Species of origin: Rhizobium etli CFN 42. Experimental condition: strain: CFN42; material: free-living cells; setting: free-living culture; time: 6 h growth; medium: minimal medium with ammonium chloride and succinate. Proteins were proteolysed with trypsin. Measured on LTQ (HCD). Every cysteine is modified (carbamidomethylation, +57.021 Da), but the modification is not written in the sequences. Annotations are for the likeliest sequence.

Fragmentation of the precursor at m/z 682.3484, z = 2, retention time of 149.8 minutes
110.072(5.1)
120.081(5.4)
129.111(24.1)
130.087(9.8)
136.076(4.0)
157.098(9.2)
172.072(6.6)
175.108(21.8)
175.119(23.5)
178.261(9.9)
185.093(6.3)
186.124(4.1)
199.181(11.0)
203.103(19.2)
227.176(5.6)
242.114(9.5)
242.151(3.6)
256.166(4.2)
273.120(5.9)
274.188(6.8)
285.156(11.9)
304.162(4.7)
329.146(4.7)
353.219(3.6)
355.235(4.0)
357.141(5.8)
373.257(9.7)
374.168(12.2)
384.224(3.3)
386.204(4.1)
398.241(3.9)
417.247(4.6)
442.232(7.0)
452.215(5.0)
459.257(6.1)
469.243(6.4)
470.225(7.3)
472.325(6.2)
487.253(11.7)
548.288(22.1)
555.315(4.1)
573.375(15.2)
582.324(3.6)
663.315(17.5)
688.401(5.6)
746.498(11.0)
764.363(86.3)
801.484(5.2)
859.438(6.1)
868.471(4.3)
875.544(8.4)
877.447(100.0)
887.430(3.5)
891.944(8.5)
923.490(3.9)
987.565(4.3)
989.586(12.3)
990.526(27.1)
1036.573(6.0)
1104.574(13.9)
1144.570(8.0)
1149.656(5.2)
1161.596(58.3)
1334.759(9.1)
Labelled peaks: 172.072: int(GN), 175.108: a2, 175.119: y1, 185.093: b2-H2O, 199.181: int(LL-CO), 203.103: b2, 227.176: int(LL), 242.114: b3-H2O, 273.120: int(TGN), 285.156: int(GNL), 304.162: y2, 357.141: b4-NH3, 374.168: b4, 386.204: int(TGNL), 398.241: int(GNLL), 417.247: y3, 459.257: a5, 469.243: b5-H2O, 470.225: b5-NH3, 487.253: b5, 548.288: y4, 582.324: b6-H2O, 663.315: y5, 764.363: y6, 859.438: y7-H2O, 877.447: y7, 990.526: y8, 1104.574: y9, 1144.570: y10-NH3, 1161.596: y10
First choice: TTGNLLTDMLER [0.99]
Chemical formula: C56H98N16O21S; Calculated mass: 1362.6813 Da; Precursor mass error: +0.7 ppm; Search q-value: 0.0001; Source protein: Glycerol-3-phosphate dehydrogenase [NAD(P)+] (gpsA, Q2K3D8); Protein's organism: Rhizobium etli; Residues the ladder does not order: none